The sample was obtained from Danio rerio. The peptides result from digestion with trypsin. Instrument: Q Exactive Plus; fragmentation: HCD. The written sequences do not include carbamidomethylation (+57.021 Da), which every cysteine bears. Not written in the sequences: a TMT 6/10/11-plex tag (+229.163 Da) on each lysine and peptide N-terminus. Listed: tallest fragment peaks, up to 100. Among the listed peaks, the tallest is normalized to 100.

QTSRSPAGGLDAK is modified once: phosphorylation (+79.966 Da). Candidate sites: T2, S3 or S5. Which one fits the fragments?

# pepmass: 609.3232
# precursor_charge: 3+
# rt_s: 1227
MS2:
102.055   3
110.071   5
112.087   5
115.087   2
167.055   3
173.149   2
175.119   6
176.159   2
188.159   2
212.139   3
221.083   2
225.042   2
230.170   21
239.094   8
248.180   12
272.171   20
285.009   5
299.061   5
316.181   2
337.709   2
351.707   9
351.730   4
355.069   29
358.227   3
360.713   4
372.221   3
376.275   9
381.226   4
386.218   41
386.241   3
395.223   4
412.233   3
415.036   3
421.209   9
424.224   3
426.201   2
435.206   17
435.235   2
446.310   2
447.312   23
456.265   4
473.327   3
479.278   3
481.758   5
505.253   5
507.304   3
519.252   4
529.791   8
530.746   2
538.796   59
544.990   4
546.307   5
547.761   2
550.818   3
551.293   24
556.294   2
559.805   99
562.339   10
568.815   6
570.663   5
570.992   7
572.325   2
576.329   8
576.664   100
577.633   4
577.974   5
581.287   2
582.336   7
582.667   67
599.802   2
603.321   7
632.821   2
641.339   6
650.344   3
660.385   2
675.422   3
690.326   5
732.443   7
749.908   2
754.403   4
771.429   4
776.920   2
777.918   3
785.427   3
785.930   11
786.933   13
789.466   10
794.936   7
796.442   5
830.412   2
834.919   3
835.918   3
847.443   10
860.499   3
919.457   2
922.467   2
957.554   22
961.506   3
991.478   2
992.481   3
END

Site assignment: S5 (QTSRS(+79.97)PAGGLDAK). Placement on S5 fits b4++ at 351.707 and b3 at 546.307; placement on S3 does not. Ion(s) b4++ at 351.707 and b3 at 546.307: match for S5, no match for T2.

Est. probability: 0.99
Fragment matches: immonium R-NH3 112.087, cleaved tag 230.170, b4++ 351.707, b1 358.227, y1 376.275, b5-H3PO4++ 386.218, b5-H2O++ 426.201, b5++ 435.206, y2 447.312, y8++ 479.278, b7++ 519.252, b3 546.307, b8++ 547.761, y3 562.339, p-H3PO4+++ 576.664, p-H2O+++ 603.321, b11-H3PO4++ 641.339, y4 675.422, b11++ 690.326, y5 732.443, b5-H3PO4 771.429, y6 789.466, y7 860.499, y8 957.554